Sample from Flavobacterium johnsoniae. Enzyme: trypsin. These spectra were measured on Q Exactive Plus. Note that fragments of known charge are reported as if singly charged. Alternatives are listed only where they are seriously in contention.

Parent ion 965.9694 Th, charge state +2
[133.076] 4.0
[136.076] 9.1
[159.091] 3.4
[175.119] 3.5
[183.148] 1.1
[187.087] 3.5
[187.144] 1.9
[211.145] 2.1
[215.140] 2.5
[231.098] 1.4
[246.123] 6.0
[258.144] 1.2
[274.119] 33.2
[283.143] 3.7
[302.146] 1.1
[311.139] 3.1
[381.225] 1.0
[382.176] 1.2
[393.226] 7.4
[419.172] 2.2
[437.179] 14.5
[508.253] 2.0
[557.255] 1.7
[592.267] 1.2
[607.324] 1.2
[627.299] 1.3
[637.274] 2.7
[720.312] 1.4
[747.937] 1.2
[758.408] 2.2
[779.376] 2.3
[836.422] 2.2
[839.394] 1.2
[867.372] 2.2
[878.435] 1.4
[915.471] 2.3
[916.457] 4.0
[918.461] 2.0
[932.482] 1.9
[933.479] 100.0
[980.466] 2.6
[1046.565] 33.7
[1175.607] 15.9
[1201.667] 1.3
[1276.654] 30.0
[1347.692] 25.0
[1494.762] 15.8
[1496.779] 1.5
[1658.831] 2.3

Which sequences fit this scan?
SWYFATEIPTQVDFAR (confident, 99%)

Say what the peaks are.
136.076 Y immonium, 159.091 W immonium, 175.119 y1, 183.148 int. IP-CO, 211.145 int. IP, 231.098 int. TE, 246.123 a2, 274.119 b2, 283.143 int. YF-CO, 311.139 int. YF, 382.176 int. YFA, 393.226 y3, 419.172 b3-H2O, 437.179 b3, 508.253 y4, 607.324 y5, 637.274 b5-H2O, 836.422 y7, 867.372 b7-H2O, 915.471 y8-H2O, 916.457 y8-NH3, 933.479 y8, 1046.565 y9, 1175.607 y10, 1276.654 y11, 1347.692 y12, 1494.762 y13

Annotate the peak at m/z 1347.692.
Identity of m/z 1347.692: y12 - the last 12 residues (ATEIPTQVDFAR), charge 1+.

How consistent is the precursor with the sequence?
The mass error is -1.0 ppm, as the calculated m/z is 965.9703.

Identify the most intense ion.
m/z 933.479, ion y8, the last 8 residues (PTQVDFAR), charge 1+.

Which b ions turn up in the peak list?
b2 and b3.